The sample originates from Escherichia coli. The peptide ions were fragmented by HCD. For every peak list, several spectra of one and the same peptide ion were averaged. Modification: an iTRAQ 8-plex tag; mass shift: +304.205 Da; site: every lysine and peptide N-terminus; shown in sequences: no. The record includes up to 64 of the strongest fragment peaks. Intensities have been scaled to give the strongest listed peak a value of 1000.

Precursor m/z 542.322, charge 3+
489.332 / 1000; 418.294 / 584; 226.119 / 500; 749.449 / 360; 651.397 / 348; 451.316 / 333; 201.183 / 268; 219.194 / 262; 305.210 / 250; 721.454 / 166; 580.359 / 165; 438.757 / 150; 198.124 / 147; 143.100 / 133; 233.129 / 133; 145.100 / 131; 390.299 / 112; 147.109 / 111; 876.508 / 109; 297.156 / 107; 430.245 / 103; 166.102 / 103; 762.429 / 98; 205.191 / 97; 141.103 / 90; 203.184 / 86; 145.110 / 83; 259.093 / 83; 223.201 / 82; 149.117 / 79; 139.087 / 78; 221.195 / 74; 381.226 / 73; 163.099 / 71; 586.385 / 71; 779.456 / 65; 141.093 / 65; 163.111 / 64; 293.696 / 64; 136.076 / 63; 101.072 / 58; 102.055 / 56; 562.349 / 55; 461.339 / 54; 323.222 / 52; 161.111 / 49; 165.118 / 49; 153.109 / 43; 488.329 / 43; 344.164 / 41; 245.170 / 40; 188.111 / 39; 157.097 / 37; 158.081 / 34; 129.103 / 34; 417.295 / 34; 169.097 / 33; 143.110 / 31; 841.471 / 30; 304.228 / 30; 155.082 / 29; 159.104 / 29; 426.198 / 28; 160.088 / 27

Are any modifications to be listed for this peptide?
No modification to report.

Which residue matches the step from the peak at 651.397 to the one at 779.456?
A difference of 128.059 is observed; it matches glutamine (Q), residue mass 128.059.

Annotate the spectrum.
| m/z | ion |
|---|---|
| 451.316 | y1 |
| 580.359 | y2 |
| 651.397 | y3 |
| 779.456 | y4 |
| 876.508 | y5 |
| 438.757 | y5^2 |
| 418.294 | b1 |
| 489.332 | b2 |
| 586.385 | b3 |
| 749.449 | b4 |
| 562.349 | y2-18 |
| 762.429 | y4-17 |
| 381.226 | y4-18^2 |
| 430.245 | y5-17^2 |
| 390.299 | a1 |
| 461.339 | a2 |
| 721.454 | a4 |
| 141.103 | internal AP-28 |
| 169.097 | internal AP |
| 198.124 | internal PQ-28 |
| 226.119 | internal PQ |
| 297.156 | internal PQA |
| 426.198 | internal PQAE |
| 101.072 | Imm-Q |
| 102.055 | Imm-E |
| 136.076 | Imm-Y |
| 305.210 | tag ion |

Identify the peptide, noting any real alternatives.
IAPYPQAEK
Confidence: almost certain, 99%

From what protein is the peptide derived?
Ecotin (eco, P23827), residues 30 to 38.

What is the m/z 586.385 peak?
Identity of m/z 586.385: b3 - the first 3 residues (IAP), charge 1+.

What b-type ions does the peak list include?
b1, b2, b3 and b4.

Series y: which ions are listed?
y1, y2, y3, y4 and y5.